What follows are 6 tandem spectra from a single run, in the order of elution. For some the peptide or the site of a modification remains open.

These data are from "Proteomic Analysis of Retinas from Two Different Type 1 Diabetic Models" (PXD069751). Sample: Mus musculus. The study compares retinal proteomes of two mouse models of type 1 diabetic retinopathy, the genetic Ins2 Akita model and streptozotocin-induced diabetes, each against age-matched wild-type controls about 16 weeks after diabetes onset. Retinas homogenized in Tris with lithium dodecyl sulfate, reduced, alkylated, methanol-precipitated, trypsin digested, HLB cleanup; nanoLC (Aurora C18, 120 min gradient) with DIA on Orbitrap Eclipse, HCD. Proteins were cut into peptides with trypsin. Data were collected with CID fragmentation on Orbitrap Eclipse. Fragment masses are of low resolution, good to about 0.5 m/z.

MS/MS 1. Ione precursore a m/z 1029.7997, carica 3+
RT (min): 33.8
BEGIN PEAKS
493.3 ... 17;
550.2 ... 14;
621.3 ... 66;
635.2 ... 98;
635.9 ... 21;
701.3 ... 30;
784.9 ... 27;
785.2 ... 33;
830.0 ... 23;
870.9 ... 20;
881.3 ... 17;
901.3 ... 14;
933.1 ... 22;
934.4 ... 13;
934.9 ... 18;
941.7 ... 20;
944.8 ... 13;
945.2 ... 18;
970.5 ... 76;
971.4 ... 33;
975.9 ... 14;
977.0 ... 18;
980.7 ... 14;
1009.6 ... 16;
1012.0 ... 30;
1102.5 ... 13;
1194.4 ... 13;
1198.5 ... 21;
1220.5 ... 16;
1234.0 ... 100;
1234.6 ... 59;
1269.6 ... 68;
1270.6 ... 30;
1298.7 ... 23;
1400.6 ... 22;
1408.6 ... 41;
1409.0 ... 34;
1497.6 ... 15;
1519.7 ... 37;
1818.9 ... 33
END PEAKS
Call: GPP[+15.9949]GPAGAPGP[+15.9949]QGFQGNP[+15.9949]GEP[+15.9949]GEP[+15.9949]GVSGPMGPR - less likely; alternatively GP[+15.9949]PGPAGAP[+15.9949]GPQGFQGNP[+15.9949]GEP[+15.9949]GEP[+15.9949]GVSGPMGPR - less likely
Peak labels for the leading candidate: 493.3 -> b6, 550.2 -> b7, 621.3 -> b8, 635.2 -> y13(2+), 701.3 -> y7, 785.2 -> y16(2+), 934.4 -> y19(2+), 970.5 -> y10, 971.4 -> y10 isotope, 1194.4 -> b26(2+), 1220.5 -> b14, 1234.0 -> y25(2+), 1269.6 -> y13, 1270.6 -> y13 isotope, 1408.6 -> b31(2+), 1519.7 -> b17, 1818.9 -> b20

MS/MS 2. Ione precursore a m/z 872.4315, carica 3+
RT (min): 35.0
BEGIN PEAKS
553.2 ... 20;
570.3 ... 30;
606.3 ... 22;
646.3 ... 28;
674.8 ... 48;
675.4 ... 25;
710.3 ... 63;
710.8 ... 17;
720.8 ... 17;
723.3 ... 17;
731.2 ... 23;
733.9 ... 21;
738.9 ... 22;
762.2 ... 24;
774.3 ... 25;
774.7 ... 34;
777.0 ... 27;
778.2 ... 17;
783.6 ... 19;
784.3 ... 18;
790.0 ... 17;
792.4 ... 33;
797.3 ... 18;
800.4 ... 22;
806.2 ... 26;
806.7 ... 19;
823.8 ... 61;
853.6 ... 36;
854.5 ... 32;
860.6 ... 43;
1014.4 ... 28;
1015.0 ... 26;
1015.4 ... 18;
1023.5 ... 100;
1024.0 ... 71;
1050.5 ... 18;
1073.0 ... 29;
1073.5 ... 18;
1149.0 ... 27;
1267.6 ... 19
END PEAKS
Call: GENGIVGPTGSVGAAGPSGPNGPP[+15.9949]GPVGSR - less likely
Peak labels: 553.2 -> b6-NH3, 570.3 -> b6, 674.8 -> y15(2+), 710.3 -> y16(2+), 774.7 -> y18(2+), 783.6 -> b19(2+), 823.8 -> y19(2+), 1023.5 -> y24(2+), 1050.5 -> y11, 1073.0 -> y25(2+), 1149.0 -> b27(2+) or y27-H2O(2+), 1267.6 -> b15

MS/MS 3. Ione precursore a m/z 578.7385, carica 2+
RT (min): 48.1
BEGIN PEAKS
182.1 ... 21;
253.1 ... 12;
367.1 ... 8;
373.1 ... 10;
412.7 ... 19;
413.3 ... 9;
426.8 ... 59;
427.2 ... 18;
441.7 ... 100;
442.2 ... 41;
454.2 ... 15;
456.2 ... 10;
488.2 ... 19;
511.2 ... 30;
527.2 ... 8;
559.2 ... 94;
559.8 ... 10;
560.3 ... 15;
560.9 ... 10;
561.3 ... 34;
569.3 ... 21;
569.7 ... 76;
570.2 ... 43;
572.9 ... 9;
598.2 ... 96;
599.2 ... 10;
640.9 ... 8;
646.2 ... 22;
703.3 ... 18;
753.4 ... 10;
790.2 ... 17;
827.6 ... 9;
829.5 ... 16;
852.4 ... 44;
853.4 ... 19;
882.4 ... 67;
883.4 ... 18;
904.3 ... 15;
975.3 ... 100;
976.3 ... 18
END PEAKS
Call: WDAWSGSNAY - almost certain
Peak labels: 182.1 -> y1, 253.1 -> y2, 367.1 -> y3, 373.1 -> b3, 454.2 -> y4, 511.2 -> y5, 559.2 -> b4, 569.7 -> parent-H2O(2+), 598.2 -> y6, 599.2 -> y6 isotope, 646.2 -> b5, 703.3 -> b6, 790.2 -> b7, 904.3 -> b8, 975.3 -> b9, 976.3 -> b9 isotope

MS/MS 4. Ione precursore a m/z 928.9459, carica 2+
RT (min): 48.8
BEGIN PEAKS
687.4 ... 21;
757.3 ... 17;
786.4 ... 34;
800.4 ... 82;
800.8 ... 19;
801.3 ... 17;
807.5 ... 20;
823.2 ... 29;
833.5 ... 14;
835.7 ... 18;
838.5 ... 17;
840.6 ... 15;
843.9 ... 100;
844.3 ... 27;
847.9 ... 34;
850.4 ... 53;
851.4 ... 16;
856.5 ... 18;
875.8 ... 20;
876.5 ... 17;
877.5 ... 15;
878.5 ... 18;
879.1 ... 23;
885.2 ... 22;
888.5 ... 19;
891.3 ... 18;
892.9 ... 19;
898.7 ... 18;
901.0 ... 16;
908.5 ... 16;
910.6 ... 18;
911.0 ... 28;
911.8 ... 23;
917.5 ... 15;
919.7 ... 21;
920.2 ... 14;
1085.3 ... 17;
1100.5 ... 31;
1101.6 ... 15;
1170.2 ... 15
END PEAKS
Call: VASPEC[+57.0215]LSYYGLDNIR - highly likely
Peak labels: 687.4 -> y6, 757.3 -> b7, 800.4 -> y13(2+), 843.9 -> y14(2+), 844.3 -> b8, 850.4 -> y7, 851.4 -> y7 isotope, 920.2 -> parent-H2O(2+), 1100.5 -> y9, 1101.6 -> y9 isotope

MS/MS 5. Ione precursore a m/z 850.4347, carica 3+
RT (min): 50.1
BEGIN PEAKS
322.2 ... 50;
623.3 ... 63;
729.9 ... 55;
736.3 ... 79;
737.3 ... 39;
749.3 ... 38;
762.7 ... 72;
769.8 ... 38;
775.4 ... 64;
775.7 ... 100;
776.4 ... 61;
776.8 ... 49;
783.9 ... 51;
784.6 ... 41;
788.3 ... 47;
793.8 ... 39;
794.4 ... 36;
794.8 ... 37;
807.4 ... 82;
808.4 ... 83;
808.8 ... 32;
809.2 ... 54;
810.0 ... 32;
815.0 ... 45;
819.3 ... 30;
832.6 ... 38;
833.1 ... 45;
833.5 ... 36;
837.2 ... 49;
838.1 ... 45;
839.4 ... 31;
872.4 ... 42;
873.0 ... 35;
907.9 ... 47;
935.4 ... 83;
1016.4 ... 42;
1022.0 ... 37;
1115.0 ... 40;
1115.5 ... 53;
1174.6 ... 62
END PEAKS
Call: VTAVHKAN[+0.9840]IM[+15.9949]KLGDGLFLQC[+57.0215]C[+57.0215]R via the M+1 peak - less likely
Peak labels: 623.3 -> y4, 736.3 -> y5, 737.3 -> y5 isotope, 807.4 -> y13(2+), 935.4 -> b9, 1174.6 -> y20(2+)

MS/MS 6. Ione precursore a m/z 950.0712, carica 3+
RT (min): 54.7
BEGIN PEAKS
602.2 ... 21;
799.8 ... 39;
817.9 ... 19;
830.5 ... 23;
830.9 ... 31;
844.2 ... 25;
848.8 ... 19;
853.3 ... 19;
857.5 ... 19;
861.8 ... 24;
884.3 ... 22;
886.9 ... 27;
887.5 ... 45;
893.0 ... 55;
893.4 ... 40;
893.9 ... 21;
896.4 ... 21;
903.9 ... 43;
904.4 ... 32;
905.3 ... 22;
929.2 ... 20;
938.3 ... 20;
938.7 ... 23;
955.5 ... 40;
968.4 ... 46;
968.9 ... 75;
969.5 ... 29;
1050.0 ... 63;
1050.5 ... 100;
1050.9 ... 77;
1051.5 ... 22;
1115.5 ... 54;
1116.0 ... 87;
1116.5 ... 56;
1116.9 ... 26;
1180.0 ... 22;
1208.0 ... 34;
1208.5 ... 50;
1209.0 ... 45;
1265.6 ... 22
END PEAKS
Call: GDFNGQMYETTEDCPSIMEQFHLR - highly likely
Peak labels: 602.2 -> b6-NH3, 853.3 -> y14(2+), 893.0 -> y22(3+), 896.4 -> b8-NH3, 903.9 -> y15(2+), 968.9 -> y16(2+), 1050.0 -> y17(2+), 1116.0 -> y18(2+), 1180.0 -> y19(2+), 1208.5 -> y20(2+)